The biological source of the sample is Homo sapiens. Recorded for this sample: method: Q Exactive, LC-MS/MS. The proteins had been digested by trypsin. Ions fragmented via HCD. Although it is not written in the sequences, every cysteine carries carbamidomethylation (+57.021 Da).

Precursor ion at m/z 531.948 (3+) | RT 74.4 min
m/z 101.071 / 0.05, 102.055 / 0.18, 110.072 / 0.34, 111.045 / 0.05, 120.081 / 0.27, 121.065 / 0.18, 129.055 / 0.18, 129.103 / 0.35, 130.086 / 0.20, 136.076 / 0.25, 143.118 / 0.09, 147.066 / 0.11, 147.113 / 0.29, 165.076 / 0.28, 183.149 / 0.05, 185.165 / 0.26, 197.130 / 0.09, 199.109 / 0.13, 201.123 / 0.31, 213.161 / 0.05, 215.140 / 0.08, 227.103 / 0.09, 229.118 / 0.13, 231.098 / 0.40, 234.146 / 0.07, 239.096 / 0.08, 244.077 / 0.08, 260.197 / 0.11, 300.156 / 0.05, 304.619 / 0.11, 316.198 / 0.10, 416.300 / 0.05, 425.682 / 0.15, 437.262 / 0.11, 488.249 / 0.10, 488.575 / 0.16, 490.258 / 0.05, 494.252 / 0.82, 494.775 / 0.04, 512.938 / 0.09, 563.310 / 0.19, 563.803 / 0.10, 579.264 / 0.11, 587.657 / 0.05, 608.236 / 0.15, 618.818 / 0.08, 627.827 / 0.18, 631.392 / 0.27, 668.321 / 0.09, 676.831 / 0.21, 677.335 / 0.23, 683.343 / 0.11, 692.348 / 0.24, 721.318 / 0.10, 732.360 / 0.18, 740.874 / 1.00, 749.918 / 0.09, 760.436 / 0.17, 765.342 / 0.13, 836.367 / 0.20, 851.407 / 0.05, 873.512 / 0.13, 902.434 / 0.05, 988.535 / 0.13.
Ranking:
#1 IPEEHDLESQIRK: 99%
Elemental formula: C68H112N20O24 | Calculated monoisotopic mass: 1592.8158 Da | Intensity explained: 51% | Cleavages seen: 10 of 12 | Taxon: Homo sapiens | Order not fixed by the main ion series: S9-Q10, I11-R12
Peak assignments: immonium Q at 101.07 | immonium E at 102.06 | immonium H at 110.07 | y1-H2O at 129.10 | y1-NH3 at 130.09 | y1 at 147.11 | a2 at 183.15 | y5 2+ at 316.20 | y3 at 416.30 | y7 2+ at 437.26 | y12 3+ at 494.25 | y8 2+ at 494.78 | y9 2+ at 563.31 | int(PEEHD) at 608.24 | y10-H2O 2+ at 618.82 | y10 2+ at 627.83 | y5 at 631.39 | y11-H2O 2+ at 683.34 | y11 2+ at 692.35 | b6 at 721.32 | y12-NH3 2+ at 732.36 | y12 2+ at 740.87 | y6 at 760.44 | y7 at 873.51 | y8 at 988.54